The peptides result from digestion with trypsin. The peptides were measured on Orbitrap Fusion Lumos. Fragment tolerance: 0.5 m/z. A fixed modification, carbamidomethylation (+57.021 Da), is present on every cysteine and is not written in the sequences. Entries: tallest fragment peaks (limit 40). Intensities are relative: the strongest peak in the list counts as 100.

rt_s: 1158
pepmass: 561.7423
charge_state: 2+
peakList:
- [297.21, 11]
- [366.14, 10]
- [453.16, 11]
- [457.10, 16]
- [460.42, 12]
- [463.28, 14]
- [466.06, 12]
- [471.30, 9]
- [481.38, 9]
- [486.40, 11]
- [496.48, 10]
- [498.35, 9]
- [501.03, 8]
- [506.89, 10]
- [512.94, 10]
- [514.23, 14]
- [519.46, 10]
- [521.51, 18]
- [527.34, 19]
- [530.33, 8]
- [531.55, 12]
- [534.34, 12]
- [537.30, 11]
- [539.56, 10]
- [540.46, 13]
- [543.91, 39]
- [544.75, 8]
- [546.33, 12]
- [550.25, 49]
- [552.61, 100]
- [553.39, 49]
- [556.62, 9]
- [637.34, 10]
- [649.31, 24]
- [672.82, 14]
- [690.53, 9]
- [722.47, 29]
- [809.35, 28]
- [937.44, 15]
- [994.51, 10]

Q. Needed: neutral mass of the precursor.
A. 1121.470 Da, calculated as (m/z − 1.00728) × 2.

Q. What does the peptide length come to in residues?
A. Length: 10 residues.

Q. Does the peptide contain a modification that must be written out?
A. None to report.

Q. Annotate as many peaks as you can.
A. y4 at 463.28, y5 +S at 550.25, y6 +V at 649.31, y7 +C at 809.35, y8 +Q at 937.44, y9 +G at 994.51, b3-NH3 at 297.21, b4-NH3 at 457.10, p-H2O^2 at 552.61

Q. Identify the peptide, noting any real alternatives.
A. QGQCVSCAGR
Estimated confidence: 0.99

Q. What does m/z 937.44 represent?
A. m/z 937.44 is due to y8, that is, the last 8 residues (QCVSCAGR), charge 1+.

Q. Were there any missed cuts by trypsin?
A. Missed cleavages: none.

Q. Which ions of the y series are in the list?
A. y4, y5, y6, y7, y8 and y9.

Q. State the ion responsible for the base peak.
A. The identity of the m/z 552.61 peak is p-H2O^2: the whole peptide after loss of water.